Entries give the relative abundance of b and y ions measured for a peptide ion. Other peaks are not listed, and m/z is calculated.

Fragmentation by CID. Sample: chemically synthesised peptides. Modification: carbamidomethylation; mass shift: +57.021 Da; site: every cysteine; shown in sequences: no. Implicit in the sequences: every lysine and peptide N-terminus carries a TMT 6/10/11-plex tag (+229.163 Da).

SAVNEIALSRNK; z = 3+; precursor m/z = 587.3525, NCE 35
[317.202,100] = b1
[367.230,33] = y4²⁺
[376.276,233] = y1
[388.239,133] = b2
[423.772,67] = y5²⁺
[459.290,133] = y6²⁺
[487.308,233] = b3
[490.319,400] = y2
[515.832,933] = y7²⁺
[580.353,67] = y8²⁺
[601.351,200] = b4
[635.869,133] = b10²⁺
[637.375,167] = y9²⁺
[686.909,233] = y10²⁺
[692.891,100] = b11²⁺
[722.428,367] = y11²⁺
[730.393,1000] = b5
[733.452,67] = y4
[843.477,167] = b6
[846.536,33] = y5
[914.514,267] = b7
[917.573,100] = y6
[1027.599,67] = b8
[1030.657,33] = y7

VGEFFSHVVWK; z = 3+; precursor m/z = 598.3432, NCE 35
[376.276,180] = y1
[449.279,60] = y5²⁺
[515.303,50] = b3
[517.269,800] = b7²⁺
[562.355,700] = y2
[566.803,1000] = b8²⁺
[616.337,460] = b9²⁺
[639.863,40] = y8²⁺
[661.423,960] = y3
[662.371,370] = b4
[709.377,60] = b10²⁺
[732.896,10] = y10²⁺
[760.492,240] = y4
[809.440,100] = b5
[896.472,280] = b6
[897.551,120] = y5
[1033.530,30] = b7

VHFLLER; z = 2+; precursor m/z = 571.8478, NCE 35
[175.119,230] = y1
[304.162,40] = y2
[329.239,420] = b1
[339.203,10] = y5²⁺
[363.729,330] = b4²⁺
[407.732,130] = y6²⁺
[417.246,60] = y3
[420.271,140] = b5²⁺
[466.298,400] = b2
[484.792,180] = b6²⁺
[530.330,150] = y4
[613.366,400] = b3
[677.398,320] = y5
[726.450,500] = b4
[814.457,1000] = y6
[839.534,340] = b5
[968.577,610] = b6

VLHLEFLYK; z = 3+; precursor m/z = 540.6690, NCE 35
[290.194,70] = b3²⁺
[346.736,80] = b4²⁺
[376.276,190] = y1
[411.258,520] = b5²⁺
[442.323,20] = b2
[484.792,1000] = b6²⁺
[521.313,30] = y6²⁺
[579.382,100] = b3
[622.866,90] = b8²⁺
[652.423,140] = y3
[692.466,30] = b4
[799.492,130] = y4
[821.508,20] = b5
[928.534,30] = y5

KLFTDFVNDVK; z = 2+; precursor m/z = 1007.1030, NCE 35
[376.276,240] = y1
[475.344,750] = y2
[475.779,80] = y6²⁺
[532.331,70] = b5²⁺
[587.428,250] = b1
[590.371,90] = y3
[605.865,10] = b6²⁺
[655.400,20] = b7²⁺
[700.512,140] = b2
[704.414,170] = y4
[712.421,20] = b8²⁺
[769.935,190] = b9²⁺
[803.482,80] = y5
[819.469,90] = b10²⁺
[847.581,130] = b3
[948.628,80] = b4
[950.551,870] = y6
[1063.655,880] = b5
[1065.578,100] = y7
[1166.625,140] = y8
[1210.724,100] = b6
[1309.792,160] = b7
[1313.694,180] = y9
[1423.835,100] = b8
[1426.778,270] = y10
[1538.862,1000] = b9
[1637.930,190] = b10

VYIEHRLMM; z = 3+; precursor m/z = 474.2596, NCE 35
[150.058,60] = y1
[281.099,50] = y2
[329.239,50] = b1
[344.175,380] = y5²⁺
[394.183,20] = y3
[408.696,70] = y6²⁺
[436.247,130] = b5²⁺
[465.238,100] = y7²⁺
[492.302,340] = b2
[514.298,260] = b6²⁺
[546.770,20] = y8²⁺
[550.284,180] = y4
[570.840,350] = b7²⁺
[605.386,300] = b3
[636.360,1000] = b8²⁺
[687.343,320] = y5
[734.429,240] = b4
[816.385,120] = y6

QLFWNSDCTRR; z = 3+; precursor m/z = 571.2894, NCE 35
[175.119,100] = y1
[216.638,20] = y3²⁺
[296.653,1000] = y4²⁺
[331.220,20] = y2
[354.166,50] = y5²⁺
[358.229,170] = b1
[397.682,80] = y6²⁺
[432.268,20] = y3
[454.704,70] = y7²⁺
[471.313,360] = b2
[547.743,100] = y8²⁺
[592.298,80] = y4
[618.381,740] = b3
[621.278,80] = y9²⁺
[677.820,230] = y10²⁺
[707.325,30] = y5
[769.375,460] = b10²⁺
[794.357,30] = y6
[804.461,200] = b4
[908.400,10] = y7
[918.503,70] = b5
[1005.536,30] = b6
[1120.562,390] = b7
[1381.641,10] = b9

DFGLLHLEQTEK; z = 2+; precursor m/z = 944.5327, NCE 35
[345.197,200] = b1
[376.276,330] = y1
[492.266,130] = b2
[505.318,130] = y2
[549.287,190] = b3
[557.309,70] = y7²⁺
[606.366,180] = y3
[613.851,40] = y8²⁺
[641.853,10] = b9²⁺
[662.371,680] = b4
[670.393,20] = y9²⁺
[698.904,70] = y10²⁺
[734.425,340] = y4
[756.898,70] = b11²⁺
[772.438,570] = y11²⁺
[775.455,900] = b5
[863.467,540] = y5
[912.514,860] = b6
[976.551,540] = y6
[1025.598,370] = b7
[1113.610,1000] = y7
[1154.641,390] = b8
[1226.694,390] = y8
[1282.699,130] = b9
[1339.778,110] = y9
[1383.747,40] = b10
[1396.800,180] = y10
[1512.790,270] = b11
[1543.868,320] = y11

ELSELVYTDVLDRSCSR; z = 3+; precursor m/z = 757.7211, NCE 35
[262.151,10] = y2
[333.161,750] = y5²⁺
[359.213,110] = b1
[390.674,20] = y6²⁺
[422.182,30] = y3
[447.217,30] = y7²⁺
[472.297,70] = b2
[496.751,1000] = y8²⁺
[509.214,180] = y4
[554.264,50] = y9²⁺
[559.329,60] = b3
[604.788,20] = y10²⁺
[665.315,80] = y5
[686.320,50] = y11²⁺
[688.371,350] = b4
[735.854,160] = y12²⁺
[780.342,10] = y6
[792.396,240] = y13²⁺
[801.456,450] = b5
[856.917,50] = y14²⁺
[881.975,60] = b13²⁺
[893.426,20] = y7
[900.524,640] = b6
[925.491,30] = b14²⁺
[956.975,320] = y16²⁺
[992.494,50] = y8
[1005.506,60] = b15²⁺
[1049.022,170] = b16²⁺
[1063.587,90] = b7
[1164.635,30] = b8
[1279.662,250] = b9
[1378.730,30] = b10
[1491.814,10] = b11
[1606.841,170] = b12

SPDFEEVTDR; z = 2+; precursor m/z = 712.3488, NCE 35
[290.146,20] = y2
[317.202,320] = b1
[374.677,60] = y6²⁺
[391.194,30] = y3
[414.255,20] = b2
[490.262,350] = y4
[529.282,990] = b3
[554.251,20] = y9²⁺
[619.305,300] = y5
[676.350,100] = b4
[748.347,40] = y6
[805.393,330] = b5
[895.416,1000] = y7
[934.436,470] = b6
[1010.443,40] = y8
[1033.504,240] = b7
[1107.495,650] = y9
[1134.552,50] = b8
[1249.579,620] = b9

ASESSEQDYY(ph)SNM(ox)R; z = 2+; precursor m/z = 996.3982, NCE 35
[301.207,40] = b1
[322.154,10] = y2
[388.239,60] = b2
[436.197,10] = y3
[517.282,180] = b3
[523.229,40] = y4
[586.708,30] = y8²⁺
[604.314,120] = b4
[691.346,80] = b5
[766.259,80] = y5
[802.782,40] = y12²⁺
[820.389,260] = b6
[846.298,20] = y13²⁺
[929.322,700] = y6
[948.447,290] = b7
[1044.349,120] = y7
[1063.474,1000] = b8
[1172.408,20] = y8
[1226.537,150] = b9
[1301.450,10] = y9
[1388.482,60] = y10
[1469.567,100] = b10
[1475.515,100] = y11
[1556.599,20] = b11
[1604.557,10] = y12
[1670.642,20] = b12
[1691.589,70] = y13
[1817.677,40] = b13